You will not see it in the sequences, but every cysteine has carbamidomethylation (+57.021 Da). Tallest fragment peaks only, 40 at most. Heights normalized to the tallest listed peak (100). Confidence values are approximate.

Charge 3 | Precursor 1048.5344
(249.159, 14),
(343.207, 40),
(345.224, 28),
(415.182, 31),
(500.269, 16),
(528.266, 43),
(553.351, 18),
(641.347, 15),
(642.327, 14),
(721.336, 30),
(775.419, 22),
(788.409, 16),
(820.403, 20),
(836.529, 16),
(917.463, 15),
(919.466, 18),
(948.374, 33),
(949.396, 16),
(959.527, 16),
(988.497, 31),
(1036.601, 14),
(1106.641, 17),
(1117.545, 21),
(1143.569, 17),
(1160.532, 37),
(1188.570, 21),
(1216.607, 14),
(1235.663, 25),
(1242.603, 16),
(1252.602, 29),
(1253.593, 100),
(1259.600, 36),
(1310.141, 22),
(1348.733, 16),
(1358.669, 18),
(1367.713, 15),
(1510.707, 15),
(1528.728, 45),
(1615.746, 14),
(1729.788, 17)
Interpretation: GQLNAAFQQALSASDLGLVVLVCDNTDPAR [0.60]; alternatively another sequence or form [0.40]
Measured neutral mass: 3142.581 Da
Annotated peaks: y3+ (343.207); y8+ (948.374); y10+ (1160.532); y11+ (1259.600); y12+ (1358.669)
Apparently also in the isolation window: VLDVACGTGVDSTMLLEEGFEVVSVDASDK (3+), giving y7+ (721.336); y8+ (820.403); y9+ (919.466); y12+ (1252.602)

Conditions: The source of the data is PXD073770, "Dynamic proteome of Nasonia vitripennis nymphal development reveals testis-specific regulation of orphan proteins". Sampled organism(s): Nasonia vitripennis. Proteolytic enzyme: trypsin. Acquired on Q Exactive HF.